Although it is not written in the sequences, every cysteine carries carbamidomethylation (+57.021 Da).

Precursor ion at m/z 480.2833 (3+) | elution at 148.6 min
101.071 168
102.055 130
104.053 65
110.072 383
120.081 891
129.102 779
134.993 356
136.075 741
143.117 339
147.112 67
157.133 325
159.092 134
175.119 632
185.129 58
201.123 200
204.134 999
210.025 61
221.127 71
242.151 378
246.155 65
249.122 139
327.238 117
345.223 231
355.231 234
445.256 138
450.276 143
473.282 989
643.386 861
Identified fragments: y1 +R 175.119 | y2 +A 246.155 | y3 +V 345.223 | y4 +Q 473.282 | y6 +GI 643.386 | b2 +IA 185.129 | b3 +G 242.151 | b4 +L 355.231 | a2 157.133 | a4 327.238 | imm(Q) 101.071 | imm(E) 102.055
Assignment: IAGLLEAQGIQVAR
ID confidence: 99%
PTMs: none
Calculated mass: 1437.8304 Da
Intensity explained: 43%
Bonds covered: 8 of 13
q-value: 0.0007
Observed mass: 1437.828 Da
Stretches of unproven order: I1-A2, L5-Q8, G9-I10

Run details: Sampled organism(s): Pseudomonas putida KT2440. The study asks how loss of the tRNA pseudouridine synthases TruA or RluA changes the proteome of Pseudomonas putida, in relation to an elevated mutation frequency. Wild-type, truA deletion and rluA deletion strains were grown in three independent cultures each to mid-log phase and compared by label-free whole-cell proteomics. Enzymatic digestion was performed using trypsin. Instrument = LTQ Orbitrap XL.